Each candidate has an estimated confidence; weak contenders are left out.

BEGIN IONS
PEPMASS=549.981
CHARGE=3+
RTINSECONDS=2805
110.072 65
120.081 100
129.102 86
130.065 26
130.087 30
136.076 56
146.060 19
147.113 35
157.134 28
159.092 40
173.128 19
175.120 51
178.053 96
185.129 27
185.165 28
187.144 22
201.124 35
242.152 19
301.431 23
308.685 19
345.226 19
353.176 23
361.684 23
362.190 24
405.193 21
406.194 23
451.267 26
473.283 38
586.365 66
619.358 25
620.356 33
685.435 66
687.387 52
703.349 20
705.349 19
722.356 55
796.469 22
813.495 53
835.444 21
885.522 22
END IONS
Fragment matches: 175.120: y1 +R, 345.226: y3 +AV, 473.283: y4 +Q, 586.365: y5 +I, 685.435: y6 +V, 813.495: y7 +Q, 722.356: b6, 361.684: b6 2+, 835.444: b7 +L, 796.469: y7-NH3, 353.176: b6-NH3 2+, 110.072: imm H
Sequences that fit:
  QTHLNQLQVIQAVR	almost certain
Mods: none | Bonds covered: 7 of 13 | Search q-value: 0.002 | Protein match: Uncharacterized protein isoform X1 (LOC100148751, A0A8M1QHQ9) | Protein positions: 80-93 | Taxon: Danio rerio | Measured neutral mass: 1646.921 Da | Residues whose order the peaks leave open: Q1-Q6, A12-V13

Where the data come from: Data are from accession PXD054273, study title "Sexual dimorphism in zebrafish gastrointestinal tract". Source species: Danio rerio. The sample: material: gastrointestinal tract. Enzymatic digestion was performed using trypsin. Acquisition details: instrument Q Exactive HF, fragmentation HCD.